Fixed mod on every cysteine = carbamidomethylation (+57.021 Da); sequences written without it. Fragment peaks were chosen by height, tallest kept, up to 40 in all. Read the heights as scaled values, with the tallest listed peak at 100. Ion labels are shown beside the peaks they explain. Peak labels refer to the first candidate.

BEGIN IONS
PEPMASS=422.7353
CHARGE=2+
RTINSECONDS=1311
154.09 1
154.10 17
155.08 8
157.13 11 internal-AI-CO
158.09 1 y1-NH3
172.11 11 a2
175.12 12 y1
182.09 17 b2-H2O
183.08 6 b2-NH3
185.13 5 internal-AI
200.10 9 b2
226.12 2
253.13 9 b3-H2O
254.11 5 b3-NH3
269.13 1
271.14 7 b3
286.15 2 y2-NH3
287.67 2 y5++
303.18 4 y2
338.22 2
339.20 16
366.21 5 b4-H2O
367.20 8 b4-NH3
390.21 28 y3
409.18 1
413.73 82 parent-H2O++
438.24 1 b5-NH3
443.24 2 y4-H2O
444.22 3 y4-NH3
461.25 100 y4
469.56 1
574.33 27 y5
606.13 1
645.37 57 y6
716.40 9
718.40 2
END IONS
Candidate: QAAIASQR
P(correct): 99%
Alternatives: n/a
Calculated monoisotopic mass: 843.4563 Da | Precursor error: -0.3 ppm | Explained intensity: 87% | From protein: Vacuolar protein sorting-associated protein 26B (VPS26B, Q4G0F5) | Organism: Homo sapiens | Measured neutral mass: 843.456 Da | Residues the ladder does not order: Q1-A2

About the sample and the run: The sample was obtained from Homo sapiens. Fragment ions were generated by HCD.